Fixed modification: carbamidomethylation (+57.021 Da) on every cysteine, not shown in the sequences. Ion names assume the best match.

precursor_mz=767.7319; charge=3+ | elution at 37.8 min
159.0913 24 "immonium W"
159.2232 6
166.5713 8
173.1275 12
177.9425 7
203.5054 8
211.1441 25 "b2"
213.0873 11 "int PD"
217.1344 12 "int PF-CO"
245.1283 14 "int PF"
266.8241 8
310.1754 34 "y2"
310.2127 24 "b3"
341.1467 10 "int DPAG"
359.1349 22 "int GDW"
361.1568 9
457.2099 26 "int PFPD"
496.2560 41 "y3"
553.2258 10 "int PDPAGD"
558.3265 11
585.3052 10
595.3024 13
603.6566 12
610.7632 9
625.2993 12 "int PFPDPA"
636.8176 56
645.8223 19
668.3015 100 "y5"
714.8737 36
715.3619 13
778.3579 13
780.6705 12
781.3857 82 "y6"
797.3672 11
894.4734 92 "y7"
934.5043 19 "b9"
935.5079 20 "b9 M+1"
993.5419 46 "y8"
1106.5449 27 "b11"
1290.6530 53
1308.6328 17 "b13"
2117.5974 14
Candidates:
- IPVPFPDPAGDTTVLIGDWYK	99%
Mods: none; Elemental formula: C110H161N23O31; Share of listed intensity explained: 66%; Backbone bonds with an ion: 10 of 20; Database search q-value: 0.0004; Observed mass: 2300.174 Da; Stretches of unproven order: I1-P2, P4-A9, G10-D11, G17-D18, Y20-K21

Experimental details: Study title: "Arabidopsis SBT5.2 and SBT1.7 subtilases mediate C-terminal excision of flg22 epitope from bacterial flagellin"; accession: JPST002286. The study sought Arabidopsis apoplastic proteases that cleave bacterial flagellin at the C-terminus of the flg22 epitope. Proteins secreted into submerged culture medium were separated by native two-dimensional electrophoresis, active gel pieces were found with a fluorescence-quenching substrate and identified by in-gel digestion proteomics. Flagellin digests made with medium from wild-type and subtilase mutant plants were compared, and the leaf apoplast proteome was compared with the submerged culture medium proteome. Conditions of this sample: organism: Arabidopsis thaliana; strain: Columbia; material: native 2D gel piece of submerged culture medium; genotype: wild type; medium: B5 liquid medium with 1% sucrose; extract: in-gel Lys-C/trypsin digest. Digested with trypsin. The mass spectrometer used was Q Exactive, with HCD as the fragmentation method.